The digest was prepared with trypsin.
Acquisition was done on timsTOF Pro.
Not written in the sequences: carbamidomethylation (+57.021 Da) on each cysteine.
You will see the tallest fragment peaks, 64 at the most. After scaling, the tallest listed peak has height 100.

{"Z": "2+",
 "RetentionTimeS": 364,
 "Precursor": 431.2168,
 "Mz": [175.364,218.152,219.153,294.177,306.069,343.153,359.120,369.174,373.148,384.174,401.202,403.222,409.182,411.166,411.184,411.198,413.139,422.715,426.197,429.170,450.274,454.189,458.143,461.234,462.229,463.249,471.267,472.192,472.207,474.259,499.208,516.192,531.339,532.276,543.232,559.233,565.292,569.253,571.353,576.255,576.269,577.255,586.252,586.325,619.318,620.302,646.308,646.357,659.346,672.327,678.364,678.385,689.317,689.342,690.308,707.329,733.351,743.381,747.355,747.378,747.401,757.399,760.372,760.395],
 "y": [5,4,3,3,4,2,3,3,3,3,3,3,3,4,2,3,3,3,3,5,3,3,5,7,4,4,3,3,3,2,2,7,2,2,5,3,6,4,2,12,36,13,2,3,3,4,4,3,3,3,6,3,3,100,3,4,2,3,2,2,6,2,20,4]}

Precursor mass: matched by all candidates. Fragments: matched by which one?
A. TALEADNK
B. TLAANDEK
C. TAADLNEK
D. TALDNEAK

TALDNEAK, option D. Matched b and y ions by option: 3 for A, 2 for B, 2 for C and 6 for D.

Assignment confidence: 0.98
Peak labels: 218.15 y2 | 359.12 internal DNE | 401.20 b4 | 461.23 y4 | 472.21 internal LDNE | 559.23 y5-NH3 | 576.27 y5 | 672.33 y6-NH3 | 689.34 y6 | 760.40 y7